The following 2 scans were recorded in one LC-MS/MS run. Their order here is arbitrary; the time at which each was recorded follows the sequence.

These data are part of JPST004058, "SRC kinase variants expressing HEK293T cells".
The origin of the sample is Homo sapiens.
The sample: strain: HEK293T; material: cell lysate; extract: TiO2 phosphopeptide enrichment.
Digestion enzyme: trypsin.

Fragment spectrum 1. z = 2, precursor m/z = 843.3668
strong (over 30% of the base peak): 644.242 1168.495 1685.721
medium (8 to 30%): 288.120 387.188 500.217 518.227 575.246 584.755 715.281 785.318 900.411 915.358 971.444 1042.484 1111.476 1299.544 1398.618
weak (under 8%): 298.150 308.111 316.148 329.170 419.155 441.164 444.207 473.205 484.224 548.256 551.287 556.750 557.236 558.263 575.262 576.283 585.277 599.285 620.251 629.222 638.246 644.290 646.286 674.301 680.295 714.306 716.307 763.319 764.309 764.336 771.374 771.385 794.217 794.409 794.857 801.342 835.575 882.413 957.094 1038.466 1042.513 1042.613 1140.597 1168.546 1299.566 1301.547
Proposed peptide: ASEVMGPVEAAPEY[+79.9663]R (prob. 0.99)
Assignments: 288.120: b3; 316.148: int. SEV; 387.188: b4; 500.217: b5-H2O; 518.227: b5; 557.236: b6-H2O; 575.246: b6; 584.755: y10^2; 644.242: y4; 715.281: y5; 764.336: y13^2; 771.374: b8; 882.413: b9-H2O; 900.411: b9; 915.358: y7; 971.444: b10; 1042.484: b11; 1111.476: y9; 1168.495: y10; 1299.544: y11; 1398.618: y12; 1685.721: precursor
Retention time: 29.7 min

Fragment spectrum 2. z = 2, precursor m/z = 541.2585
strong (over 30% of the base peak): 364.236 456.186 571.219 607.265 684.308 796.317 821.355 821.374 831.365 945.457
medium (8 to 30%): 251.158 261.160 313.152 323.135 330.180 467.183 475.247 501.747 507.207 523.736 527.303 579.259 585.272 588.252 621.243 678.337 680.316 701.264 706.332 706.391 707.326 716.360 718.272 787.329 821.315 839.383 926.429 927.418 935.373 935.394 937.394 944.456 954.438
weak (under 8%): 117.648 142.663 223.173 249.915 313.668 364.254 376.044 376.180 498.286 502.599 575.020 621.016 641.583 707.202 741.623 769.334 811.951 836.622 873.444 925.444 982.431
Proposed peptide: HIIY[+79.9663]VDNK (prob. 0.99)
Assignments: 261.160: y2; 364.236: b3; 376.180: y3; 456.186: int. IY[+79.9663]V; 475.247: y4; 571.219: int. IY[+79.9663]VD; 607.265: b4; 678.337: a5; 701.264: y5-NH3; 706.332: b5; 718.272: y5; 821.355: b6; 831.365: y6; 926.429: y7-H2O; 927.418: y7-NH3; 935.394: b7; 944.456: y7
Retention time: 20.9 min